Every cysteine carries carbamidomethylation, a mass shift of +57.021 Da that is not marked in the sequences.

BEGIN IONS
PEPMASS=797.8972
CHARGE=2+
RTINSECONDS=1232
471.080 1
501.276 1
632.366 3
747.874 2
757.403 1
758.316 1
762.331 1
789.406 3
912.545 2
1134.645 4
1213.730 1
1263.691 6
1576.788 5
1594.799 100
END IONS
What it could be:
1. ESDEPVAENPRVPR 60%
Neutral mass: 1593.780 Da
Peak assignments: y10 1134.645, y11 1263.691

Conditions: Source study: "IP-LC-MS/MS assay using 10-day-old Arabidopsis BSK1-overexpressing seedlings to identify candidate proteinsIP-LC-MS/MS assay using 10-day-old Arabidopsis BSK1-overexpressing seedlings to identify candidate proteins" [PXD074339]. The analysed material came from Arabidopsis thaliana. Recorded for this sample: material: seedlings; time: 10 days; extract: anti-GFP immunoprecipitation. The enzyme used for digestion was trypsin. Fragmentation was carried out by CID, with timsTOF Pro as the instrument.